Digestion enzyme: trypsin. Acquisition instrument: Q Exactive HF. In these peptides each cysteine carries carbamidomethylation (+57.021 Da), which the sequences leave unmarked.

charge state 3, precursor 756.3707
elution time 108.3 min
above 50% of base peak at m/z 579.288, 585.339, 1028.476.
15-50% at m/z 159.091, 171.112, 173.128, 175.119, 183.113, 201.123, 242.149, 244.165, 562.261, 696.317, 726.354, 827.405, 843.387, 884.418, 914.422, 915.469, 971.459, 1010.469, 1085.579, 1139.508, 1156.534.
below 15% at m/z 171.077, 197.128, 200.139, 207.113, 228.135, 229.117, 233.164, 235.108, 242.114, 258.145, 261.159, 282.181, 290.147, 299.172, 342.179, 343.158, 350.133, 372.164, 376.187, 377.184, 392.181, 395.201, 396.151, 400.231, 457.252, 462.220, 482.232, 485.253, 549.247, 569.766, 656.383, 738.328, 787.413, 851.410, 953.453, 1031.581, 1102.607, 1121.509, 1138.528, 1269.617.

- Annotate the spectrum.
  579.29 is y5, 1028.48 is y10, 884.42 is y8, 726.35 is y6, 1156.53 is y11, 971.46 is y9, 173.13 is a2, 562.26 is y5-NH3, 201.12 is b2, 1139.51 is y11-NH3, 183.11 is b2-H2O, 1010.47 is y10-H2O, 242.15 is int. LQ, 827.41 is y7, 175.12 is y1, 233.16 is int. LF-CO, 482.23 is y4, 261.16 is int. LF, 290.15 is y5^2+, 1138.53 is y11-H2O, 299.17 is int. LQG, 1269.62 is y12, 376.19 is int. DLF, 350.13 is int. AYD, 242.11 is int. PSG, 229.12 is int. DL, 569.77 is y11-H2O^2+, 207.11 is int. AY-CO, 738.33 is b7, 953.45 is y9-H2O, 235.11 is int. AY, 392.18 is int. YDL, 851.41 is b8, 395.20 is y3

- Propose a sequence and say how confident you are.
  - VTSTAYDLFLQGSGTFPSGYR	99%

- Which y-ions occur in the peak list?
  y1, y3, y4, y5, y6, y7, y8, y9, y10, y11 and y12.

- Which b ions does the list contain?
  b2, b7 and b8.

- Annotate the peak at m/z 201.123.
  That's b2 at m/z 201.123, in other words the first 2 residues (VT), charge 1+.

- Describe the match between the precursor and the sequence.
  From the calculated m/z, 756.3708, an error of -0.2 ppm follows.